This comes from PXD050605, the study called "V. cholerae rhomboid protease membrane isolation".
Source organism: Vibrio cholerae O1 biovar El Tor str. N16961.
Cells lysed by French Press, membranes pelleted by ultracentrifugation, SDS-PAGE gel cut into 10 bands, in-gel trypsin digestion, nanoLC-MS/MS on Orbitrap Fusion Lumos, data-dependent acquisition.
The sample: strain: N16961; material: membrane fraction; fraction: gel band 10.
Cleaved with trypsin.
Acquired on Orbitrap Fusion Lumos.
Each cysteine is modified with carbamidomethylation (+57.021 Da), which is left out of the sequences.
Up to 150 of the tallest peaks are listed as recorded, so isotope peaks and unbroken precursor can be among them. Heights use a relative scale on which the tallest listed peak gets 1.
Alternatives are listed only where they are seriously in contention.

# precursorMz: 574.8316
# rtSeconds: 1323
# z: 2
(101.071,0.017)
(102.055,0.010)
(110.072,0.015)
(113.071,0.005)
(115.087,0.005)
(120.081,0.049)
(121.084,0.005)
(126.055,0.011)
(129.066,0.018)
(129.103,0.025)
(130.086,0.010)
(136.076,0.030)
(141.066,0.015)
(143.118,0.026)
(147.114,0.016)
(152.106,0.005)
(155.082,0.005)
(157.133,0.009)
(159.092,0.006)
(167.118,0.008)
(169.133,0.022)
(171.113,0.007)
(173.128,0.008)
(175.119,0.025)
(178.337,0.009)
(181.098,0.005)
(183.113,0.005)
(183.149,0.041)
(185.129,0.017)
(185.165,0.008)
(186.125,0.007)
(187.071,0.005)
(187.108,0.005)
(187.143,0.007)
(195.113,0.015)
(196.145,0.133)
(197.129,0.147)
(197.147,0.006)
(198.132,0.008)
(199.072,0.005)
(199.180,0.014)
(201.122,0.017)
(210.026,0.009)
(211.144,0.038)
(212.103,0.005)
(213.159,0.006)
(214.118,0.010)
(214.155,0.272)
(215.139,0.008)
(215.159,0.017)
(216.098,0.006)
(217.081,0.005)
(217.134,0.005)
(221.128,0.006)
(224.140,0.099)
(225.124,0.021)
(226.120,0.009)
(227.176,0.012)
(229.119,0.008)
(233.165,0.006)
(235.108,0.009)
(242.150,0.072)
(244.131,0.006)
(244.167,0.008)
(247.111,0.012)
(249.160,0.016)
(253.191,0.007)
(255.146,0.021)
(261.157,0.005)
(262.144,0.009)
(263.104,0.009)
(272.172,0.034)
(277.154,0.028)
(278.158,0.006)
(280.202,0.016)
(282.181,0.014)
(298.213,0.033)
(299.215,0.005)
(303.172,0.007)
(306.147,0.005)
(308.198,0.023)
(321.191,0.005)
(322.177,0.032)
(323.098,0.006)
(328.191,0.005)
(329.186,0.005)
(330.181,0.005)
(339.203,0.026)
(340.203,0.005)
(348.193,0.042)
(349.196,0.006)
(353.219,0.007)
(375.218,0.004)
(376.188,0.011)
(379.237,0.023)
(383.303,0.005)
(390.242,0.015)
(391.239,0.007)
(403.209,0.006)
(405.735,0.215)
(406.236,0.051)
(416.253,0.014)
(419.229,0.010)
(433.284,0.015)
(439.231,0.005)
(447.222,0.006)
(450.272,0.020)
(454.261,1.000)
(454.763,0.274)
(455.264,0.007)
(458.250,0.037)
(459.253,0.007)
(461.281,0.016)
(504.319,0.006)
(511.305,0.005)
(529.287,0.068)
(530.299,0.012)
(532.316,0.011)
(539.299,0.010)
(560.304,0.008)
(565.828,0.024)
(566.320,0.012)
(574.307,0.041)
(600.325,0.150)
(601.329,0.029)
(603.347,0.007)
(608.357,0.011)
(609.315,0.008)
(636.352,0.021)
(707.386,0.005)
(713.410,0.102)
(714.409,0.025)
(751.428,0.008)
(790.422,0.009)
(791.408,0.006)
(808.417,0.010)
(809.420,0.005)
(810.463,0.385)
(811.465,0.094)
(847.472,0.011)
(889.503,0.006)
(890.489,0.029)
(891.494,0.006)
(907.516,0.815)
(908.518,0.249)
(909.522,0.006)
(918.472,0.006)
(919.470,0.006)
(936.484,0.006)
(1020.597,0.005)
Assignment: QLPPLAAWPR - 0.99
Molecular formula: C55H85N15O12
Mass error: -1.4 ppm
Matched intensity: 78%
Bonds covered: 9 of 9
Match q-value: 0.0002
Assigned peaks:
a1: 101.071
int(LA-CO): 157.133
imm W: 159.092
int(PP-CO): 167.118
y1: 175.119
int(LP-CO): 183.149
int(LA): 185.129
int(PP): 195.113
int(LP): 211.144
a2: 214.155
a2 13C: 215.159
b2-H2O: 224.140
b2-NH3: 225.124
b2: 242.150
y2-NH3: 255.146
y2: 272.172
int(PLA): 282.181
int(LPP): 308.198
b3-H2O: 321.191
b3-NH3: 322.177
b3: 339.203
b3 13C: 340.203
int(PLAA): 353.219
int(PPLA): 379.237
y7(2+): 405.735
y7(2+) 13C: 406.236
b4-NH3: 419.229
int(PPLAA): 450.272
y8(2+): 454.261
y8(2+) 13C: 454.763
y8(2+) 13C2: 455.264
y3: 458.250
y3 13C: 459.253
y4: 529.287
b5-NH3: 532.316
int(PLAAW): 539.299
p-H2O(2+): 565.828
p-NH3(2+): 566.320
y5: 600.325
y5 13C: 601.329
b6-NH3: 603.347
int(PPLAAW): 636.352
y6: 713.410
y6 13C: 714.409
y7: 810.463
y7 13C: 811.465
y8-NH3: 890.489
y8-NH3 13C: 891.494
y8: 907.516
y8 13C: 908.518
y8 13C2: 909.522
y9: 1020.597